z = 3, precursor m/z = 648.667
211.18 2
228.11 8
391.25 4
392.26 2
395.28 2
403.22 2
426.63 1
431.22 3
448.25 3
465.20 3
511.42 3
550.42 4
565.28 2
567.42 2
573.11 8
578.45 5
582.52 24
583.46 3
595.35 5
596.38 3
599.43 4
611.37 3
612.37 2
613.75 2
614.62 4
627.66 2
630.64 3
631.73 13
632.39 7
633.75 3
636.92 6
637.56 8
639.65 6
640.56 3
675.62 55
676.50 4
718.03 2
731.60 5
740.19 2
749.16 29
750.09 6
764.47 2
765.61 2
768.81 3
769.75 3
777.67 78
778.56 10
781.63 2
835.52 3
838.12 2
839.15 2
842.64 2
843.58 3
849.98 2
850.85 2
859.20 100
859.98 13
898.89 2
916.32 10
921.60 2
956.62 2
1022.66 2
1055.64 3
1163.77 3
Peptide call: LNYGFSVPNSAVKGDTFK (firm, 99%)
Chemical formula: C89H134N22O27; Matched intensity: 66%; Source protein: Clumping factor A (clfA, Q53653); Species: Staphylococcus aureus; Neutral mass: 1942.979 Da; Residues the ladder does not order: P8-K18
Labelled peaks:
- 228.11: b2
- 391.25: b3
- 392.26: b3 M+1
- 431.22: b4-NH3
- 448.25: b4
- 582.52: y11++
- 595.35: b5
- 631.73: y12++
- 675.62: y13++
- 749.16: y14++
- 777.67: y15++
- 859.20: y16++
- 916.32: y17++
- 1163.77: y11

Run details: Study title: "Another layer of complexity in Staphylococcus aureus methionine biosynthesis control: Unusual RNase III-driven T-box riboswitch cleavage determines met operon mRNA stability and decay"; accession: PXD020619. The sample comes from Staphylococcus aureus subsp. aureus str. Newman. Peptides were generated by digestion with trypsin. The fragments were produced by CID. MS2 resolution: low (0.5 m/z tolerance).